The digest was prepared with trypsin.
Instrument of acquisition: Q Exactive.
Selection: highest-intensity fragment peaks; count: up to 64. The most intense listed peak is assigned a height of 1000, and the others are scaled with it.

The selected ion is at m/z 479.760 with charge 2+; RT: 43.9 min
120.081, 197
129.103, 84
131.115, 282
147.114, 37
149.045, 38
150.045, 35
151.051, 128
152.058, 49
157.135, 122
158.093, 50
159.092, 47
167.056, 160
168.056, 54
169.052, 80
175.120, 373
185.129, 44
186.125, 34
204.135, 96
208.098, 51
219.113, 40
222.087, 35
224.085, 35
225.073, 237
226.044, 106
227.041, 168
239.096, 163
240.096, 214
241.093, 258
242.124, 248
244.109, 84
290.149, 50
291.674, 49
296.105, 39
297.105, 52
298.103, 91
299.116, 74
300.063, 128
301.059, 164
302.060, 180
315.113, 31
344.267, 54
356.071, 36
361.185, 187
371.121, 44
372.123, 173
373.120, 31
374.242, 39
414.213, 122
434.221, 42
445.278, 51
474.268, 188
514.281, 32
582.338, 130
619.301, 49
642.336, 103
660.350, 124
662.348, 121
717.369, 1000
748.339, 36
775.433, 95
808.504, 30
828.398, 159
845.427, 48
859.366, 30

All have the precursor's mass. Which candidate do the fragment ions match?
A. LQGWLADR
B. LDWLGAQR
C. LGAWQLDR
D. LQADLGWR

Answer: A
Number of matched b and y ions: 7 for A, 2 for B, 4 for C and 3 for D.

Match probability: 0.99
Fragment annotation: y(1)-17 = 158.093, imm. W = 159.092, y(1) = 175.120, y(2) = 290.149, y(3) = 361.185, y(7)-18^2 = 414.213, y(4) = 474.268, y(5)-18 = 642.336, y(5) = 660.350, y(6) = 717.369, y(7)-17 = 828.398, y(7) = 845.427